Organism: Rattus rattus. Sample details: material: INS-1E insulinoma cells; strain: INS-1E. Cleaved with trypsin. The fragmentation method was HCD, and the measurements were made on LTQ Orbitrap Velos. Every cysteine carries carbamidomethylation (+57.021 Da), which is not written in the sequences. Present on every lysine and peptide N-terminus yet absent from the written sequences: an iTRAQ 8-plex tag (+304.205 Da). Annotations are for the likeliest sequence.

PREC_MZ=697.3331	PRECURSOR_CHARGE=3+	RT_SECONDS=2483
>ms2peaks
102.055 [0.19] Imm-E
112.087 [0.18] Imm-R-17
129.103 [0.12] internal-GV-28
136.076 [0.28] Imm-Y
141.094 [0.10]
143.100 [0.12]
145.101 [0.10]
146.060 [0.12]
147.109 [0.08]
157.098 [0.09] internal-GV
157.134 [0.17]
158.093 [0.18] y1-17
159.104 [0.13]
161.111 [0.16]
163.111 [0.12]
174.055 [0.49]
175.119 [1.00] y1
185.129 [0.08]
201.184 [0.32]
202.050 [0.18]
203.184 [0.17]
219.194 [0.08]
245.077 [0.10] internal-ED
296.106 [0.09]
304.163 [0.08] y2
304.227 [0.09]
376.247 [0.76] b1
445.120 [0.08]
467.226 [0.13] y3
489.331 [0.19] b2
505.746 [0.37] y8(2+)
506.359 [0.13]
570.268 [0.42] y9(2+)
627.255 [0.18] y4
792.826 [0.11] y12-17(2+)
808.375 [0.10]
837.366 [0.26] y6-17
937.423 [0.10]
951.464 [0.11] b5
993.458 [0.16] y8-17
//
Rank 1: ALW[Dioxidation]EDEGVRACYER
Certainty: fairly high
Modifications: dioxidation on W3; Formula: C82[13C]7H136N25[15N]O30S; Calculated mass: 2088.9842 Da; Share of listed intensity explained: 62%; Backbone bonds with an ion: 8 of 13; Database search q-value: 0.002; Neutral mass: 2088.977 Da